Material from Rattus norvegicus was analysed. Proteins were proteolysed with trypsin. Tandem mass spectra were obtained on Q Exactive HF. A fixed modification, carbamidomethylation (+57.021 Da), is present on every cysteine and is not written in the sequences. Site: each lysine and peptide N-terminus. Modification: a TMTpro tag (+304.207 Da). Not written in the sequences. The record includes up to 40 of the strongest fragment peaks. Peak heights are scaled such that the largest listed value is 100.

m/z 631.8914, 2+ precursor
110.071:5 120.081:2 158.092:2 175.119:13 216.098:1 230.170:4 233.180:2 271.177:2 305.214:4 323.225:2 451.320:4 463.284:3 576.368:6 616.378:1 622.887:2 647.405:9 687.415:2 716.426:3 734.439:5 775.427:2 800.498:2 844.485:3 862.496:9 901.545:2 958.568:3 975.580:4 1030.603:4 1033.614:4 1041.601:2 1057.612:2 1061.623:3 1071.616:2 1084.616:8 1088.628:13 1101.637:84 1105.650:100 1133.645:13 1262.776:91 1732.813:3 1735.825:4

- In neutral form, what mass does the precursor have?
  The calculation (m/z − 1.00728) × 2 returns 1261.768 Da.

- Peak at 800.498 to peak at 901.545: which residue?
  The spacing of 101.047 matches threonine (T), whose residue mass is 101.048.

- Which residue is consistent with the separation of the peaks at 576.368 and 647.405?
  Measured gap 71.037 versus residue mass 71.037: a match to alanine (A).

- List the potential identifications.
  GTLASQLLR
Estimated probability: 99%

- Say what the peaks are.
  158.092 (y1-NH3); 175.119 (y1); 271.177 (y2-NH3); 305.214 (cleaved tag); 463.284 (b2); 576.368 (b3); 616.378 (y5); 622.887 (p-H2O++); 647.405 (b4); 687.415 (y6); 716.426 (b5-H2O); 734.439 (b5); 800.498 (y7); 844.485 (b6-H2O); 862.496 (b6); 901.545 (y8); 975.580 (b7); 1262.776 (p)